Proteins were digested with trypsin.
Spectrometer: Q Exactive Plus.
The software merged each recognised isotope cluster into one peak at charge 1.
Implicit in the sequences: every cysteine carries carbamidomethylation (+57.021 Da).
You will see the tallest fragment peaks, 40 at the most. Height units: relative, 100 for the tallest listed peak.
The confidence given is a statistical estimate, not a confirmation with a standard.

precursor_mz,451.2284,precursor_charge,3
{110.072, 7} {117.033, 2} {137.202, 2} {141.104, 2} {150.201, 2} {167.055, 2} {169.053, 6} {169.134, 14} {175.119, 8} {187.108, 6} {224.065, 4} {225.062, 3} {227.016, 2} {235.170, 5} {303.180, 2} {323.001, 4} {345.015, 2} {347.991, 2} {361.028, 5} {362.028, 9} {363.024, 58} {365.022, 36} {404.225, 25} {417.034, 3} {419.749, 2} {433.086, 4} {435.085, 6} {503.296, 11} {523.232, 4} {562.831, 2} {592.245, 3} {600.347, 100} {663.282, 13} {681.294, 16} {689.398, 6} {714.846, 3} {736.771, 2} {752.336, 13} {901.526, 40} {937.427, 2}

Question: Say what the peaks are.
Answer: immonium H = 110.072, y1 = 175.119, y2 = 303.180, y3 = 404.225, y4 = 503.296, b5 = 523.232, b6-H2O = 592.245, y5 = 600.347, b7-H2O = 663.282, b7 = 681.294, b8 = 752.336

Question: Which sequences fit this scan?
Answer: EAHQGSAAPVTQR
Certainty: secure
Could also be: none in contention

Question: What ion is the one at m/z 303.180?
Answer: The ion at m/z 303.180 is y2, corresponding to the last 2 residues (QR), charge 1+.

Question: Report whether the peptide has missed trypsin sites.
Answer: Zero.